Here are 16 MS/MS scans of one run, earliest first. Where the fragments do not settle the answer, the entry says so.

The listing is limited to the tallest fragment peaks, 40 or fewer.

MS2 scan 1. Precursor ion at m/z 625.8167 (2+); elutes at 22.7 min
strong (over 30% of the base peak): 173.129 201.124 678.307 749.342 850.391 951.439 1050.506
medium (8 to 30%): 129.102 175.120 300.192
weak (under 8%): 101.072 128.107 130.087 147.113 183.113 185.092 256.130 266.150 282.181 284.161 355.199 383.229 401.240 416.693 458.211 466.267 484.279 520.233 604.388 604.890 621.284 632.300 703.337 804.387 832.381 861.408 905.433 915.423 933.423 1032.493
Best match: TVVTTAGTTS[Formyl]ER
Confidence in the match: low
Other possibilities: TVVTTAGTT[Formyl]SER - very low
These differ only in where the modification sits.
Neutral mass: 1249.619 Da
Assigned peaks for the leading candidate: a2 = 173.13, y1 = 175.12, b2-H2O = 183.11, b2 = 201.12, b3-H2O = 282.18, b3 = 300.19, b4-H2O = 383.23, b4 = 401.24, y8-H2O++ = 416.69, b5-H2O = 484.28, y4 = 520.23, y5 = 621.28, y6 = 678.31, y7 = 749.34, y8-H2O = 832.38, y8 = 850.39, y9-H2O = 933.42, y9 = 951.44, y10-H2O = 1032.49, y10 = 1050.51

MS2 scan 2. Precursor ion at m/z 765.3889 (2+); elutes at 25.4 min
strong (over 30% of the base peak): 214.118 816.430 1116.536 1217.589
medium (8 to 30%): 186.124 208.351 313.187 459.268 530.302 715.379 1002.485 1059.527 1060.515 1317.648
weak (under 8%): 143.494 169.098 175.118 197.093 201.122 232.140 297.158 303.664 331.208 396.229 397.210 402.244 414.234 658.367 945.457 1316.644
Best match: no confident match
Neutral mass: 1528.763 Da

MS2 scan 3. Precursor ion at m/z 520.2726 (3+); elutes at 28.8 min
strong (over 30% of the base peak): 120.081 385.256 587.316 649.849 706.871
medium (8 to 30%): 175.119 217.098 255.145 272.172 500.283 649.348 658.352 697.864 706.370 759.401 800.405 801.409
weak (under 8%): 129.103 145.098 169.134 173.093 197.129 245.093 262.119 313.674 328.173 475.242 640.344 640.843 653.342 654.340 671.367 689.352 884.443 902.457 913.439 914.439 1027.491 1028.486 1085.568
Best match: no reliable match
Neutral mass: 1557.796 Da

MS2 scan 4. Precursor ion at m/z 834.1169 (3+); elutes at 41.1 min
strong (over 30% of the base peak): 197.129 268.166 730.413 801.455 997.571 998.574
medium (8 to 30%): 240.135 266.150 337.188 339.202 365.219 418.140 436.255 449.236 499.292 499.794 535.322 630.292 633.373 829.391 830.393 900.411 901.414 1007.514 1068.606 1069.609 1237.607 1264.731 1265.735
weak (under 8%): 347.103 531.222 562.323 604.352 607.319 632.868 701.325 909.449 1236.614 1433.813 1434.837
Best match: unassigned
Neutral mass: 2499.329 Da

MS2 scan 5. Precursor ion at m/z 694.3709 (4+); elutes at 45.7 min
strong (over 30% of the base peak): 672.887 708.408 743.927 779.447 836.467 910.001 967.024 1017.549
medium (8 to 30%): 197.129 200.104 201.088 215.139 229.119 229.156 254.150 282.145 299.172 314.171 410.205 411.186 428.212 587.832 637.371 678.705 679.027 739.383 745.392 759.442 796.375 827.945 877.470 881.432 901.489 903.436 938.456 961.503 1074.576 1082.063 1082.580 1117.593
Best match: QAVEIAETNFNAAAAVATKAASAAASR[Methyl]R
Confidence in the match: low
Other possibilities: QAVEIAETNFNAAAAVATK[Methyl]AASAAASRR - very low
These differ only in where the modification sits.
Neutral mass: 2773.454 Da
Assigned peaks for the leading candidate: b2 = 200.10, internal-AE = 201.09, internal-VE = 229.12, b3-NH3 = 282.15, b3 = 299.17, internal-EIA = 314.17, b4-H2O = 410.21, b4-NH3 = 411.19, b4 = 428.21, y12++ = 587.83, y13++ = 637.37, y14++ = 672.89, y21+++ = 678.71, y15++ = 708.41, y16++ = 743.93, y23+++ = 745.39, y17++ = 779.45, y18-NH3++ = 827.95, y18++ = 836.47, y19-NH3++ = 901.49, y19++ = 910.00, b9-H2O = 938.46, y20++ = 967.02, y21++ = 1017.55, y22++ = 1082.06, y23++ = 1117.59

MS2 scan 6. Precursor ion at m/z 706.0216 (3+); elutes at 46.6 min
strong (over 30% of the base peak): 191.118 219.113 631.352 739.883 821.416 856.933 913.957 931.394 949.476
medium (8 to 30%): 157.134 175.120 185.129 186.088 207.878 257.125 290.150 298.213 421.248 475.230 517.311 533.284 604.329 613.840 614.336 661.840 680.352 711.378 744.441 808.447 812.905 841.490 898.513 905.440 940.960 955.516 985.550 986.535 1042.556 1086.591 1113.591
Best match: AFANAYGVDVTSGPLNGLTAR plus a sodium ion in place of a proton (+21.982 Da), site not determined
Confidence in the match: fairly high
Other possibilities: none
Neutral mass: 2115.043 Da
Assigned peaks: y1 = 175.12, internal-AN = 186.09, a2 = 191.12, b2 = 219.11, internal-ANA = 257.13, b3 = 290.15, y8++ = 421.25, b5 = 475.23, y5 = 517.31, y6 = 631.35, y13++ = 661.84, y14++ = 711.38, y15++ = 739.88, y7 = 744.44, y16-NH3++ = 812.91, y16++ = 821.42, y8 = 841.49, y17++ = 856.93, y9 = 898.51, y18-NH3++ = 905.44, y18++ = 913.96, b9 = 931.39, y19-NH3++ = 940.96, y19++ = 949.48, y10 = 985.55, y11 = 1086.59

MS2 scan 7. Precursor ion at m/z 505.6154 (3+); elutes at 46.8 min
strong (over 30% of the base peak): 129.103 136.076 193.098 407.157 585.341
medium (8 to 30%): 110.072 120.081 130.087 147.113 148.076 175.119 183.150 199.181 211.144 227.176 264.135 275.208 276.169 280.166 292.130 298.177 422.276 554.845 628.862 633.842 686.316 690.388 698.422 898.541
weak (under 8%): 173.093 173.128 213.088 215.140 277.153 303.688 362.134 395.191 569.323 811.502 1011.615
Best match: [Carbamidomethyl]-YADPLSLIYFKK
Confidence in the match: medium
Other possibilities: none
Neutral mass: 1513.824 Da
Assigned peaks: F immonium = 120.08, y1-H2O = 129.10, y1-NH3 = 130.09, Y immonium = 136.08, y1 = 147.11, internal-PL-CO = 183.15, a1 = 193.10, internal-LI-CO = 199.18, internal-PL = 211.14, internal-DP = 213.09, internal-LI = 227.18, a2 = 264.14, y2 = 275.21, internal-FK = 276.17, internal-IY = 277.15, internal-PLS-H2O = 280.17, b2 = 292.13, internal-PLS = 298.18, b3 = 407.16, y3 = 422.28, y9++ = 554.85, y4 = 585.34, b6-H2O = 686.32, y5 = 698.42, y6 = 811.50, y7 = 898.54, y8 = 1011.62

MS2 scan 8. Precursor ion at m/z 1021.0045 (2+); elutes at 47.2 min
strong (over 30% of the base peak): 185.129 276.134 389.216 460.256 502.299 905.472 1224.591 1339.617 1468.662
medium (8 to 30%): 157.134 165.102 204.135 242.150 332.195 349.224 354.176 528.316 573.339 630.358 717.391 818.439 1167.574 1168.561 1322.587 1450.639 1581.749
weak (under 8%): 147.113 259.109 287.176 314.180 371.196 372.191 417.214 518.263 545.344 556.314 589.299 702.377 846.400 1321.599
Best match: AIFQLEN[Deamidated]GFDSTSGALGQGK
Confidence in the match: high
Other possibilities: none
Modified residues: deamidation on N7
Monoisotopic mass: 2039.9800 Da
Precursor mass error: +7.1 ppm
Matched intensity: 90%
Neutral mass: 2039.994 Da
Assigned peaks: y1 = 147.11, a2 = 157.13, b2 = 185.13, y2 = 204.14, internal-QL = 242.15, internal-FQ = 276.13, y3-H2O = 314.18, b3 = 332.20, internal-QLE = 371.20, y4-NH3 = 372.19, y4 = 389.22, b4 = 460.26, y5 = 502.30, internal-FQLE = 518.26, a5 = 545.34, b5-NH3 = 556.31, b5 = 573.34, y7 = 630.36, b6 = 702.38, y8 = 717.39, y9 = 818.44, y17-H2O++ = 846.40, y10 = 905.47, y12 = 1167.57, y13 = 1224.59, y14-H2O = 1321.60, y14-NH3 = 1322.59, y14 = 1339.62, b14-H2O = 1450.64, b14 = 1468.66, y16 = 1581.75

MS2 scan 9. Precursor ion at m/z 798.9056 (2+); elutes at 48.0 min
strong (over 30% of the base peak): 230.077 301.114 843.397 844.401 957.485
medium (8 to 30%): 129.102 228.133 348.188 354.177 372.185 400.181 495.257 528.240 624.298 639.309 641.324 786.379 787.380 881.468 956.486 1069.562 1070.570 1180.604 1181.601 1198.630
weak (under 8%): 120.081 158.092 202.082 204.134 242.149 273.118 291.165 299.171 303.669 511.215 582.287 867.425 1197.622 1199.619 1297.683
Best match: [Carbamidomethyl]-GDAVQLIGFGSFGSGK
Confidence in the match: low
Other possibilities: GD[Carbamidomethyl]AVQLIGFGSFGSGK - very low
These differ only in where the modification sits.
Neutral mass: 1595.797 Da
Assigned peaks for the leading candidate: F immonium = 120.08, y1-H2O = 129.10, a2 = 202.08, y2 = 204.13, internal-VQ = 228.13, b2 = 230.08, internal-QL = 242.15, a3 = 273.12, y3 = 291.17, internal-AVQ = 299.17, b3 = 301.11, y4 = 348.19, a4 = 372.19, b4 = 400.18, y5 = 495.26, b5-NH3 = 511.22, b5 = 528.24, y6 = 582.29, b6-NH3 = 624.30, y7 = 639.31, b6 = 641.32, y8 = 786.38, y9 = 843.40, y10 = 956.49, y11 = 1069.56, y12-NH3 = 1180.60, y12 = 1197.62

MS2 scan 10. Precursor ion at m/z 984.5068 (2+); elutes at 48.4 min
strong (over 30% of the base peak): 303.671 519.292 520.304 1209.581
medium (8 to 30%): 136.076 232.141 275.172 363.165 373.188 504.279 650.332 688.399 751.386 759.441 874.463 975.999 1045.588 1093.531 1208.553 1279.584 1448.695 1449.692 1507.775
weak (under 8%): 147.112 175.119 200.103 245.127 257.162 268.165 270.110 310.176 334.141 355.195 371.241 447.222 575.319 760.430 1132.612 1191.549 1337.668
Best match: KLFDALADGGEVTMPFQK selected as M+1
Confidence in the match: high
Other possibilities: none
Modified residues: none
Monoisotopic mass: 1965.9870 Da
Matched intensity: 58%
Neutral mass: 1966.999 Da (M+1 peak)
Assigned peaks: y1 = 147.11, internal-PF = 245.13, y2-H2O = 257.16, y2 = 275.17, internal-FDA = 334.14, b3-H2O = 371.24, internal-PFQ = 373.19, internal-LFDA = 447.22, b4 = 504.28, y4 = 519.29, b5 = 575.32, y5 = 650.33, b6 = 688.40, y6 = 751.39, b7 = 759.44, b8 = 874.46, y10 = 1093.53, y11-NH3 = 1191.55, y11 = 1208.55, y12 = 1279.58, b14 = 1448.70, b14 M+1 = 1449.69

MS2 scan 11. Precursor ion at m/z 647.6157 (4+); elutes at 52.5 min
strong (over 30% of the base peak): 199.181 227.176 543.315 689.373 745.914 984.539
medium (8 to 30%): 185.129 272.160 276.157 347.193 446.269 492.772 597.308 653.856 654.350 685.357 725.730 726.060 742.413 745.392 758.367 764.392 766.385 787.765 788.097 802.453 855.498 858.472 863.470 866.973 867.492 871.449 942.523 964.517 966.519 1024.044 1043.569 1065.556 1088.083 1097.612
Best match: no reliable match
Neutral mass: 2586.434 Da

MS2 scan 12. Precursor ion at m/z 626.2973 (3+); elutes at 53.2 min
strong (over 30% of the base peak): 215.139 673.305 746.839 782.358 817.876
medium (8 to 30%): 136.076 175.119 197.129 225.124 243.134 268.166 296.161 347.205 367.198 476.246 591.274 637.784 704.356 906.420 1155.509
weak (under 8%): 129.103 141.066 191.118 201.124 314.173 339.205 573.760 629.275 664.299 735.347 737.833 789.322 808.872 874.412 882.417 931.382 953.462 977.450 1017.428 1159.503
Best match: none found
Neutral mass: 1875.870 Da

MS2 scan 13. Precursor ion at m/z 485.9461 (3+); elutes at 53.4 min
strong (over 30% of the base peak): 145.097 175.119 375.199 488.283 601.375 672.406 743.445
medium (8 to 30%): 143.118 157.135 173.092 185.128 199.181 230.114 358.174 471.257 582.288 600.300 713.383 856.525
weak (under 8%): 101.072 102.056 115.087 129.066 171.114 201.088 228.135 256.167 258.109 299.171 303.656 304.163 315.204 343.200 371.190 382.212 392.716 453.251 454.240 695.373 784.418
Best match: no peptide assigned
Neutral mass: 1454.816 Da

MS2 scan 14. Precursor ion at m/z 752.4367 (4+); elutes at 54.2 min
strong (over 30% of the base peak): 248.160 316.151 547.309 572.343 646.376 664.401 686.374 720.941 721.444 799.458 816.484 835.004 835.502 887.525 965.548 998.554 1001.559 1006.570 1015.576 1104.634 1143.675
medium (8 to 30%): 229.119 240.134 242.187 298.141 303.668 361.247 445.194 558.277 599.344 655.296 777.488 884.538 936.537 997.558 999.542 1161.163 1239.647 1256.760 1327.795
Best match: LGDLEKLP[Oxidation]VDEIDLLALKQAGLVGELTK
Confidence in the match: very low
Other possibilities: none
Neutral mass: 3005.718 Da
Assigned peaks: internal-DL = 229.12, internal-KL = 242.19, y2 = 248.16, y3 = 361.25, y5 = 547.31, y11++ = 572.34, y6 = 646.38, y13++ = 664.40, y14++ = 720.94, y14++ M+1 = 721.44, y15++ = 777.49, y8-NH3 = 799.46, y8 = 816.48, y16++ = 835.00, y16++ M+1 = 835.50, y9 = 887.53, y10-H2O = 997.56, y10-NH3 = 998.55, y10 = 1015.58, y11 = 1143.68, y12 = 1256.76, y13 = 1327.80

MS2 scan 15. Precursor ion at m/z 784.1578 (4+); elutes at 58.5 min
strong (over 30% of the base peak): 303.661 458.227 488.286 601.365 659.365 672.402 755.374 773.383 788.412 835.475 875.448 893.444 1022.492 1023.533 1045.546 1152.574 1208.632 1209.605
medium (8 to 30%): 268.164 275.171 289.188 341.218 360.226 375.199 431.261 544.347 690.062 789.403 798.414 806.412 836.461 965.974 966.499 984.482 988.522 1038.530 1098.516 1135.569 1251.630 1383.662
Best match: AVEGTPFAPLAEQMTGPLIYGISEDAIAAAK selected as M+2
Confidence in the match: fairly high
Other possibilities: none
Modified residues: none
Monoisotopic mass: 3130.5897 Da
Matched intensity: 41%
Neutral mass: 3132.602 Da (M+2 peak)
Assigned peaks: internal-GPL = 268.16, y3 = 289.19, y4 = 360.23, b5 = 458.23, y6 = 544.35, y7 = 659.37, b8-H2O = 755.37, b8 = 773.38, y8 = 788.41, y17-H2O++ = 836.46, y9 = 875.45, y19-NH3++ = 966.50, y10 = 988.52, y11 = 1045.55, y12 = 1208.63

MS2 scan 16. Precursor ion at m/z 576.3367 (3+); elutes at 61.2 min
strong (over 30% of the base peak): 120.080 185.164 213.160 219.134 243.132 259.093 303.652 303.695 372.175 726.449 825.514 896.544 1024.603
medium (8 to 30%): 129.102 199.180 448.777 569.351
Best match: VLVTK[Carbamyl]AAVAQIEELLS
Confidence in the match: very low
Other possibilities: none
Neutral mass: 1725.988 Da
Assigned peaks: a2 = 185.16, b2 = 213.16, y2 = 219.13, internal-IE = 243.13, internal-EE = 259.09, internal-IEE = 372.18, b9++ = 448.78, b11++ = 569.35, b7 = 726.45, b8 = 825.51, b9 = 896.54, b10 = 1024.60

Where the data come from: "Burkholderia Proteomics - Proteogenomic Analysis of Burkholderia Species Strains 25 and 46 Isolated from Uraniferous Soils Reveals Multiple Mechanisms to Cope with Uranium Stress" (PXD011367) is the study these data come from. The sample under study is from Burkholderia sp. H5.7(2011). Cell pellets lysed in SDS buffer with freeze-thaw and bead beating; SDS-PAGE lanes cut into four sections, in-gel trypsin digestion; nanoLC C18 60 min gradient, Q Exactive HF data-dependent MS/MS; three technical replicates. Recorded for this sample: strain: SRS-46; genome: SAMN08567954; material: cells; treatment: untreated (no uranium); dose: 0 µM uranium; time: 1 day; medium: 4 M medium with 0.04% yeast extract. The enzyme used for digestion was trypsin.